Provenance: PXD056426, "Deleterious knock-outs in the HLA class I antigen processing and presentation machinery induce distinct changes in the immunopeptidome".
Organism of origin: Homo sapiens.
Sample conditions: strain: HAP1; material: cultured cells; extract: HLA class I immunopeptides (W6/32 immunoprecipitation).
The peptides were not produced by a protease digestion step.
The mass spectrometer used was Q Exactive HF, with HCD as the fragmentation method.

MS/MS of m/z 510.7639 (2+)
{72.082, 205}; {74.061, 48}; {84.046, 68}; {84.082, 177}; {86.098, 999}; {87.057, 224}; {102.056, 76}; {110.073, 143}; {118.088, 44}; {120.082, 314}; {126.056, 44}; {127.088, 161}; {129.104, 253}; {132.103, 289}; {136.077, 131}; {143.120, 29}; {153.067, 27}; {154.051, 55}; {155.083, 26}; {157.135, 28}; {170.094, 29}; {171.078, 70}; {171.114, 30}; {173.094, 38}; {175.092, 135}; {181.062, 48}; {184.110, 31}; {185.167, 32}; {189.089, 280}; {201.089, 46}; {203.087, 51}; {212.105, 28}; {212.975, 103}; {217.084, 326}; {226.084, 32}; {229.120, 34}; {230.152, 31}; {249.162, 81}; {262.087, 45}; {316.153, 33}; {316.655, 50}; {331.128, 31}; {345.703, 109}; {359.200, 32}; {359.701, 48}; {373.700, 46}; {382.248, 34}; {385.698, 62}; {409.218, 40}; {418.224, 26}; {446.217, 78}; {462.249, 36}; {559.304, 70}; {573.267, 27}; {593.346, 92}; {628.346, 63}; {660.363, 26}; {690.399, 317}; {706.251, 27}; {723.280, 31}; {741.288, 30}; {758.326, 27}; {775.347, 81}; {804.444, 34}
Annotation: y1 (132.103), y3 (382.248), y5 (593.346), y6 (690.399), y6^2 (345.703), y7 (804.444), b2 (217.084), b3 (331.128), b7-H2O (758.326), a2 (189.089), NP-CO internal (184.110), NP internal (212.105), PPNH internal (446.217), PNHI internal (462.249), PPNHI internal (559.304), imm. E-H2O (84.046), imm. L/I (86.098), imm. N (87.057), imm. E (102.056), imm. H (110.073)
Assignment: SENPPNHIL, confident
Theoretical neutral mass: 1019.5036 Da
Cleavages seen: 5 of 8
Source protein: U1 small nuclear ribonucleoprotein A (SNRPA, P09012)
Residues: 202-210
Protein's organism: Homo sapiens
Observed mass: 1019.513 Da